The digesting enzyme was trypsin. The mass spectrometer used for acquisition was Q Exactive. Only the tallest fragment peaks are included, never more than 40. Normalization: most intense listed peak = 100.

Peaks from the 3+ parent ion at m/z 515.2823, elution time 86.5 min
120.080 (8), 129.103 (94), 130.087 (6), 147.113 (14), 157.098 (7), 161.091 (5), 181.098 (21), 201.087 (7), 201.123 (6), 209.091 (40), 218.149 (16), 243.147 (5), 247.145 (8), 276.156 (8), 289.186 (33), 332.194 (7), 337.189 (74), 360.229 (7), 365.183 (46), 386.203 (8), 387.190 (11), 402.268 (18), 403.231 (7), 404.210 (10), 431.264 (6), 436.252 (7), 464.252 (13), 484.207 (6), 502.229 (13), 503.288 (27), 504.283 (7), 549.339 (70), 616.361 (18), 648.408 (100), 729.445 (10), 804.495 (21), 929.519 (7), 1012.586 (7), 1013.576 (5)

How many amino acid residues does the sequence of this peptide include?
15 residues long.

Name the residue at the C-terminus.
Lysine, K.

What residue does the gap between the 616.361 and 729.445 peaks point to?
The difference is 113.084, which corresponds to leucine or isoleucine (L/I), residue mass 113.084.

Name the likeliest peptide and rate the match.
TSGGQALAELIVQEK, probability 0.99

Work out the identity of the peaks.
y1-H2O	129.103
y1-NH3	130.087
y1	147.113
a2	161.091
y2	276.156
y3-H2O	386.203
y3-NH3	387.190
y3	404.210
b6-H2O	484.207
b6	502.229
y4	503.288
y5	616.361
y6	729.445
y8	929.519